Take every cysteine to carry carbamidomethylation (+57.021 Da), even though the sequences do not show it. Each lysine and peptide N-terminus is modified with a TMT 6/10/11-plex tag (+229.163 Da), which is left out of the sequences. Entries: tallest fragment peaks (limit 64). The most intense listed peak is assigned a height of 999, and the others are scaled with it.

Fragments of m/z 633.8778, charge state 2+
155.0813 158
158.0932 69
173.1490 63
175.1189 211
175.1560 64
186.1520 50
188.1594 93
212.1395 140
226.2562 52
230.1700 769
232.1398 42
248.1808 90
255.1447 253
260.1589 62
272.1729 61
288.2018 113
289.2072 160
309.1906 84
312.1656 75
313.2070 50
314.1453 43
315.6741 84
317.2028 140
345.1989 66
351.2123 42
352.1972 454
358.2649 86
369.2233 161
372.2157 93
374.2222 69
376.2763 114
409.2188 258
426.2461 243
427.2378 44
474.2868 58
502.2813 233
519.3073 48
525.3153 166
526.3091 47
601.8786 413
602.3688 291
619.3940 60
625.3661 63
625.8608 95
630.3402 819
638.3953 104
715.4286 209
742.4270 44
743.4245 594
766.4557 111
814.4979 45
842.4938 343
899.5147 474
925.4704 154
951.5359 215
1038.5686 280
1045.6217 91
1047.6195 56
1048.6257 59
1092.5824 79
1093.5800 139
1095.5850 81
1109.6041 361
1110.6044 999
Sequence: M[+15.9949]VATSGVK
ID confidence: tentative
Fragment assignments: 230.1700 [cleaved tag], 358.2649 [y1-H2O], 376.2763 [y1], 519.3073 [a3], 601.8786 [parent-CH4SO^2], 602.3688 [y4-NH3], 619.3940 [y4], 625.3661 [parent-NH3^2], 630.3402 [b4-H2O]

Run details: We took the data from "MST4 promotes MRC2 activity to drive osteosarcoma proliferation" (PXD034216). Taxon: Homo sapiens. Recorded for this sample: strain: SaOS-2; material: osteosarcoma cells; tmt mix: MST4 overexpression and empty vector control, three replicates each. The peptides result from digestion with trypsin. Spectra were acquired by HCD fragmentation; the instrument was Orbitrap Fusion.